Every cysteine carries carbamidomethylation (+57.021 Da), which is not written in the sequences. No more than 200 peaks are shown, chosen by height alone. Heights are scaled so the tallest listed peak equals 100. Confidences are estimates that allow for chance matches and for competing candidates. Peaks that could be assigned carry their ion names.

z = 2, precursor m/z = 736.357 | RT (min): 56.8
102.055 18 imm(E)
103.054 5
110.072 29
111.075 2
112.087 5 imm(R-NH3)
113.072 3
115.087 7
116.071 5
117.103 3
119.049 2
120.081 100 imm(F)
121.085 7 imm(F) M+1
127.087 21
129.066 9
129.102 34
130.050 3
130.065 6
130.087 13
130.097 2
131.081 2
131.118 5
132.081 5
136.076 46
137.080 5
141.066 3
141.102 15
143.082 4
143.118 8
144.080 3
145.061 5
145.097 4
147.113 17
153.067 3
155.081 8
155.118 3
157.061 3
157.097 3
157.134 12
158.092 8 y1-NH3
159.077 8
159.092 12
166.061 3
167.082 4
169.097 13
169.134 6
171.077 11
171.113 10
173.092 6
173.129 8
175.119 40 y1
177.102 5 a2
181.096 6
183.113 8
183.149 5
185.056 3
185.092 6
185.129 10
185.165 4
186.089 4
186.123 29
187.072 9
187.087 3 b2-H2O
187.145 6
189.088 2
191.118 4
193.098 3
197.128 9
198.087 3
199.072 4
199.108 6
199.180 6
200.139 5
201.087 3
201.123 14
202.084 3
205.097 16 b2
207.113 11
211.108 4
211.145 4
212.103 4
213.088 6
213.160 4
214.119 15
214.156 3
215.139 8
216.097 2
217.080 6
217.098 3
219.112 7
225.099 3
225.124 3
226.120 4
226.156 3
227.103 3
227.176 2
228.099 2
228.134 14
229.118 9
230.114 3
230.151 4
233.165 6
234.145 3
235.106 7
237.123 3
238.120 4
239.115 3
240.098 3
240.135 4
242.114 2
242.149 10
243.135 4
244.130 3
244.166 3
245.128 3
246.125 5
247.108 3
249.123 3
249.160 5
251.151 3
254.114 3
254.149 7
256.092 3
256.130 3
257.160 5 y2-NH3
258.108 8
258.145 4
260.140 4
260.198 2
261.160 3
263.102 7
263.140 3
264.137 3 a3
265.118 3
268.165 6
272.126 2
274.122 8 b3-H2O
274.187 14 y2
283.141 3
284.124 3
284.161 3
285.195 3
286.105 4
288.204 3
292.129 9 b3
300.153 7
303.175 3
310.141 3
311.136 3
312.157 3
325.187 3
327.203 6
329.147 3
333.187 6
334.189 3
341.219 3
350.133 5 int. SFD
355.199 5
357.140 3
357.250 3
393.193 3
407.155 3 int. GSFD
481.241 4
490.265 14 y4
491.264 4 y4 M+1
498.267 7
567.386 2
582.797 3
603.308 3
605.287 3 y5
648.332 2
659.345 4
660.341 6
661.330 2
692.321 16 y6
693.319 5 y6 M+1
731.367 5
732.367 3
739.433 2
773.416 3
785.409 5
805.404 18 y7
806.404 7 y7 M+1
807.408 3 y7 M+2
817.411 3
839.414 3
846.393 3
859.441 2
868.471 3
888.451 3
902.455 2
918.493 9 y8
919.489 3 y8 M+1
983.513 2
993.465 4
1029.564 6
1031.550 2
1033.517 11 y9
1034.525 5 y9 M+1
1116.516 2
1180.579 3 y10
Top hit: FGSFDILSDSEVR
Probability: 99%
Molecular formula: C65H98N16O23 | Bonds covered: 10 of 12 | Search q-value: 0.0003 | Order not shown by the fragments: F1-G2, S10-E11

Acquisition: The protease used was trypsin. Acquired with HCD fragmentation.